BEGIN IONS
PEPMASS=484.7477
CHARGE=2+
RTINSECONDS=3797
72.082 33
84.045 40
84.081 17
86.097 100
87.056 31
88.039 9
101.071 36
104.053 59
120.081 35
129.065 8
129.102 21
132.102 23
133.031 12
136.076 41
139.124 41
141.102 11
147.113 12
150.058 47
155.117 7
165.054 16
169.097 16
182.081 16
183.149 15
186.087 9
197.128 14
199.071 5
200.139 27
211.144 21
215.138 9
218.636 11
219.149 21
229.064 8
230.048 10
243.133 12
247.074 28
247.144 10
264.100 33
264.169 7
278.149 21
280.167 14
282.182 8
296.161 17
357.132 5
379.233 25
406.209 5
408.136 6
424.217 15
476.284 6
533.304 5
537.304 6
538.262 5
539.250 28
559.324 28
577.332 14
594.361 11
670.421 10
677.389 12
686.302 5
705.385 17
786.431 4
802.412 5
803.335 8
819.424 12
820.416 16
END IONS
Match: LPAPPTQNM
Confidence: 99%
Mods: none; Calculated mass: 967.4797 Da; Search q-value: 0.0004; Neutral mass: 967.481 Da; Order not fixed by the main ion series: L1-P2
Fragment matches: Q-NH3 immonium 84.045, L/I immonium 86.097, N immonium 87.056, Q immonium 101.071, M immonium 104.053, y1 150.058, a2 183.149, b2 211.144, y2-NH3 247.074, y2 264.100, b3-H2O 264.169, int(PPT-H2O) 278.149, b3 282.182, int(PPT) 296.161, b4 379.233, int(PPTQ) 424.217, b5 476.284, int(PPTQN) 538.262, b6-H2O 559.324, b6 577.332, b7 705.385, b8-NH3 802.412, b8 819.424

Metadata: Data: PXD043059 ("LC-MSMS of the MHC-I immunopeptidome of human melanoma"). This one is from Homo sapiens. Recorded for this sample: extract: MHC class I immunoprecipitated peptides. Digestion protocol: none (no protease). Source instrument: orbitrap.